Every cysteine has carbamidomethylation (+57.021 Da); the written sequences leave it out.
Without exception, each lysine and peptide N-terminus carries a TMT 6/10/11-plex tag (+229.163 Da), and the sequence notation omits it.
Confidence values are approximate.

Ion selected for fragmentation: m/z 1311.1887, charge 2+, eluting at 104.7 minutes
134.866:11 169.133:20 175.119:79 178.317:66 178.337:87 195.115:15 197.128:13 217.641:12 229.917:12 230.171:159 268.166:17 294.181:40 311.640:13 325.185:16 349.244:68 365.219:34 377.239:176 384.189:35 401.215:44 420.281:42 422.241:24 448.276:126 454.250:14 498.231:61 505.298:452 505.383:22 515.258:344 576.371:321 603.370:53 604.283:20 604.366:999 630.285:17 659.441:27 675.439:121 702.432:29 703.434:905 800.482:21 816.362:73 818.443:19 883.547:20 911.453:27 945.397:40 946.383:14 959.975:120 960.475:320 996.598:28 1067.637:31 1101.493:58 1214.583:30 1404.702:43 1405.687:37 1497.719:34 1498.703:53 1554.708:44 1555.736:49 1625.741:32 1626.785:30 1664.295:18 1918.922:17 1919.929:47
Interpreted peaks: y1 +R 175.119 | y3 +PE 401.215 | y4 +N 515.258 | y5 +D 630.285 | y6 +W 816.362 | y7 +E 945.397 | y9 +GV 1101.493 | y10 +L 1214.583 | y12 +PW 1497.719 | y16^2 911.453 | y17 +P 1918.922 | y17^2 959.975 | b1 +F 377.239 | b2 +A 448.276 | b3 +G 505.298 | b4 +V 604.366 | b5 +V 703.434 | b6 +P 800.482 | b8 +PV 996.598 | b9 +A 1067.637 | y3-17 384.189 | y4-17 498.231 | a1 349.244 | a2 420.281 | a4 576.371 | a5 675.439 | internal VP-28 169.133 | internal PP 195.115 | internal VP 197.128 | internal PVA 268.166 | internal VPP 294.181 | internal PVAG 325.185 | internal PPVA 365.219 | internal PPVAG 422.241 | tag ion 230.171
Best match: FAGVVPPVAGPWLGVEWDNPER
Chance of being right: 99%
Mods: only the fixed ones
Chemical formula: C121[13C]4H182N29[15N]O32
Calculated monoisotopic mass: 2620.3641 Da
Error: -0.5 ppm
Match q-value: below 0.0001
Protein: Tubulin-specific chaperone E (TBCE, Q15813)
Location: 25-46
Species: Homo sapiens
Measured neutral mass: 2620.363 Da
Residues the ladder does not order: P7-V8, P11-W12, G14-V15, P20-E21

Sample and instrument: Sample: Homo sapiens. Recorded for this sample: material: cultured cells. Peptides were produced with trypsin as the protease. Fragmentation was carried out by HCD, with Orbitrap Fusion Lumos as the instrument.